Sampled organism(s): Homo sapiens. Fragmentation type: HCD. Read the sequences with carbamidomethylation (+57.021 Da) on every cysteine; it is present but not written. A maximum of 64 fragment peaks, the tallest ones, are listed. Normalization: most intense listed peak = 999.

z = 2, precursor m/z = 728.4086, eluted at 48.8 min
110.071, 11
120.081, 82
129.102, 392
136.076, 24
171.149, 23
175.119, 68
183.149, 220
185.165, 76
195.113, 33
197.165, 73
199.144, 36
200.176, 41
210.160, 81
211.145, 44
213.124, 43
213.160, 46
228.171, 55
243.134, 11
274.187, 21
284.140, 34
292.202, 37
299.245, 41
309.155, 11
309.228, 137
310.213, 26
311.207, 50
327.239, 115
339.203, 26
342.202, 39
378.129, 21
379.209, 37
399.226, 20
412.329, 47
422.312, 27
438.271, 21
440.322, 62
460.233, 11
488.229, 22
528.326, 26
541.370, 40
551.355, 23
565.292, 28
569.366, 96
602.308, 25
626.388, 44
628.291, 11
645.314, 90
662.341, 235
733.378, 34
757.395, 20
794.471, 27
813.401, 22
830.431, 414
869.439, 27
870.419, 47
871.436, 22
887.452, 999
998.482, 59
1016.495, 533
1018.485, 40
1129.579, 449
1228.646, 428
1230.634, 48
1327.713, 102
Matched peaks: [(175.119, "y1"), (379.209, "y3"), (565.292, "y4"), (662.341, "y5"), (733.378, "y6"), (830.431, "y7"), (887.452, "y8"), (1016.495, "y9"), (1129.579, "y10"), (1228.646, "y11"), (1327.713, "y12"), (228.171, "b2"), (327.239, "b3"), (440.322, "b4"), (569.366, "b5"), (626.388, "b6"), (794.471, "b8"), (645.314, "y5-NH3"), (813.401, "y7-NH3"), (870.419, "y8-NH3"), (998.482, "y9-H2O"), (210.160, "b2-H2O"), (211.145, "b2-NH3"), (309.228, "b3-H2O"), (310.213, "b3-NH3"), (422.312, "b4-H2O"), (551.355, "b5-H2O"), (200.176, "a2"), (299.245, "a3"), (412.329, "a4"), (541.370, "a5"), (171.149, "int(VV-CO)"), (185.165, "int(VL-CO)"), (199.144, "int(VV)"), (213.160, "int(VL)"), (243.134, "int(LE)"), (284.140, "int(PW)"), (342.202, "int(VLE)"), (399.226, "int(VLEG)"), (488.229, "int(PWGF)"), (120.081, "imm F")]
Suggested sequence: KVVLEGPAPWGFR
Posterior probability: 99%
Modified residues: none
Calculated monoisotopic mass: 1454.8034 Da
Mass error: -0.5 ppm
Backbone bonds with an ion: 11 of 12
From protein: PDZ and LIM domain protein 7 (PDLIM7, Q9NR12)
Protein positions: 5-17
Species: Homo sapiens
Precursor neutral mass: 1454.803 Da